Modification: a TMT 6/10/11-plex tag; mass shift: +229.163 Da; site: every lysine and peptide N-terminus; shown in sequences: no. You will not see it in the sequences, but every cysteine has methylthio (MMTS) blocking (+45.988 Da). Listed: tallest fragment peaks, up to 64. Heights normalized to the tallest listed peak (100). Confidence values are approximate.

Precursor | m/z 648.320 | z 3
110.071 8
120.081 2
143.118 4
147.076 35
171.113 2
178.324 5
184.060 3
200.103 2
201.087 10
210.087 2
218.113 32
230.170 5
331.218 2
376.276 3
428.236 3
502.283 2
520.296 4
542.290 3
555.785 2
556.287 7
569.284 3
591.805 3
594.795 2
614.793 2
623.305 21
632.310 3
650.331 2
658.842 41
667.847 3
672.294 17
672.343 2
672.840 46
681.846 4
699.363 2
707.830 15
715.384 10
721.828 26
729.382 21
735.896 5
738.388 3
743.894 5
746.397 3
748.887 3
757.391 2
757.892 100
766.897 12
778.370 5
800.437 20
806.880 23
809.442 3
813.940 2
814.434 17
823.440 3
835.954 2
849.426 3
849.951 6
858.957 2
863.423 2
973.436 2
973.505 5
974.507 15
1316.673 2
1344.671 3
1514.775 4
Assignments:
147.076,y1 +Q
218.113,y2 +A
569.284,b9(2+)
672.294,b11(2+) +CG
721.828,b12(2+) +V
778.370,b13(2+) +I
806.880,b14(2+) +G
863.423,b15(2+) +I
200.103,y2-H2O
201.087,y2-NH3
699.363,b6-H3PO4
428.236,b7-H3PO4(2+)
520.296,b9-H3PO4(2+)
594.795,b10-H3PO4(2+)
623.305,b11-H3PO4(2+)
1344.671,b12-H3PO4
672.840,b12-H3PO4(2+)
729.382,b13-H3PO4(2+)
1514.775,b14-H3PO4
757.892,b14-H3PO4(2+)
814.434,b15-H3PO4(2+)
849.951,b16-H3PO4(2+)
143.118,int IG-CO
171.113,int IG
230.170,intact tag
What it could be:
* T(+79.97)GNAGSRLACGVIGIAQ (98%)
Modifications: phosphorylation on T1
Molecular formula: C74[13C]4H137N23[15N]O27PS2
Calculated mass: 1941.9369 Da
Share of listed intensity explained: 65%
Protein's organism: Mus musculus
Order taken from the database: T1-A9, C10-G11

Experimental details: Species: Mus musculus. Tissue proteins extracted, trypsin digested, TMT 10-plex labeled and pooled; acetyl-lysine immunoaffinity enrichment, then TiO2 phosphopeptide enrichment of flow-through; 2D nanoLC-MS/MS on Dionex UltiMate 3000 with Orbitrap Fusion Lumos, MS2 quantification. Recorded for this sample: strain: C57BL/6J; material: quadriceps muscle; extract: TiO2 phosphopeptide enrichment (acetyl-lysine flow-through); sex: male; mixed groups: young, aged, aged + Corylin, pooled reference. The proteins underwent trypsin digestion. Recorded on Orbitrap Fusion Lumos.